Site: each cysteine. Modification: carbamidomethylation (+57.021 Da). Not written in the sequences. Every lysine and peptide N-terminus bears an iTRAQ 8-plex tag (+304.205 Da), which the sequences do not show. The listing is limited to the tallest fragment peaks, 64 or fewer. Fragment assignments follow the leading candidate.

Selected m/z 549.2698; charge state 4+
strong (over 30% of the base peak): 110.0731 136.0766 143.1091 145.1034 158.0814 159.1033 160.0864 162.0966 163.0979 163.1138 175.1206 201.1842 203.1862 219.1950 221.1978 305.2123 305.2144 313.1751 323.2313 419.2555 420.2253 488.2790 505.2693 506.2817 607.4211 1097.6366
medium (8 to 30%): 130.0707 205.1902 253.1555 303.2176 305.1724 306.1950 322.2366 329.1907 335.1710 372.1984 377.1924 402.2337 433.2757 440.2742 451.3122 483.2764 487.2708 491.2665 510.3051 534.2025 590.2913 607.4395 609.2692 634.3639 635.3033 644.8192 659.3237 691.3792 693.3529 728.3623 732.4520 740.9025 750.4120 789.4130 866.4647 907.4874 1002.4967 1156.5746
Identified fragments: [(175.1206, "y_1 +R"), (607.4211, "y_2 +K"), (505.2693, "y_6++"), (1156.5746, "y_7 +F"), (419.2555, "b_1 +N"), (506.2817, "b_2 +S"), (691.3792, "b_4 +QG"), (635.3033, "y_8-H2O++"), (488.2790, "b_2-H2O"), (305.2144, "whole tag")]
Peptide call: NSQGSEMFGDDDKR - 0.99
Precursor mass error: -3.7 ppm
Matched intensity: 21%
Bonds covered: 7 of 13
Protein: SH3 domain-containing protein (DSP, A0ABI7XPD1)
Location: 602-615
Organism: Felis catus
Order not shown by the fragments: Q3-G4, S5-M7, G9-D12

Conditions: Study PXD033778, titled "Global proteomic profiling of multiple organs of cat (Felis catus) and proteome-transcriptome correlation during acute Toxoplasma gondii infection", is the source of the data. organism=Felis catus. Sample conditions: time: 7 days post-infection. The digestion used trypsin. Which instrument? TripleTOF 5600.